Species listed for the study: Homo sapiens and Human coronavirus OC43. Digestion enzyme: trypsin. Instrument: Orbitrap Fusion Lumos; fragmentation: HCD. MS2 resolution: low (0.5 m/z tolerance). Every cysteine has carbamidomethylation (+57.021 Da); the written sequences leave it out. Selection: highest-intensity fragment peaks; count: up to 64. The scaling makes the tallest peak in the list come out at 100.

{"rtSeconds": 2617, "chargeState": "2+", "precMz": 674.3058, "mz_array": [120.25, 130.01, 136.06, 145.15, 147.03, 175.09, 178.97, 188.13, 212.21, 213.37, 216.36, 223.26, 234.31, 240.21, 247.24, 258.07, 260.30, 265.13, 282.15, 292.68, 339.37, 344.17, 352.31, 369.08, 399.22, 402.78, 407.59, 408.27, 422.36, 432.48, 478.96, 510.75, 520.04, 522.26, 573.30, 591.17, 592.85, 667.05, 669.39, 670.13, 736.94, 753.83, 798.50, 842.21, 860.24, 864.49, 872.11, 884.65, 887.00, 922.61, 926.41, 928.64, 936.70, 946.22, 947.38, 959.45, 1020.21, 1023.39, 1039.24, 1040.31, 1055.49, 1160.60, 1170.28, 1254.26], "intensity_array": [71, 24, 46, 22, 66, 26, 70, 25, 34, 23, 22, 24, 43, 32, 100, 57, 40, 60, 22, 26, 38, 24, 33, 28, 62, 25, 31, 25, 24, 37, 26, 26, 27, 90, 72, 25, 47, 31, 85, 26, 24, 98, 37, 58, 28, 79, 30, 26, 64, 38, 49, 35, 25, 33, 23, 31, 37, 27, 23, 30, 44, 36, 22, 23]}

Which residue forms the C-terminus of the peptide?
Lysine, K.

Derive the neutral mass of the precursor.
1346.597 Da, the result of (m/z minus 1.00728) times 2.

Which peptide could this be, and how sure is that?
1. EYEQEFDFIK, 98%

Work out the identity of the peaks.
522.26 y4
669.39 y5
120.25 immonium F
147.03 y1
265.13 a2
926.41 y7
136.06 immonium Y
1055.49 y8
260.30 y2
798.50 y6
130.01 y1-NH3

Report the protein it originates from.
Transcription factor E2F8 (E2F8, A0AVK6, Homo sapiens), residues 213 to 222.

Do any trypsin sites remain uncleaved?
Missed cleavages: none.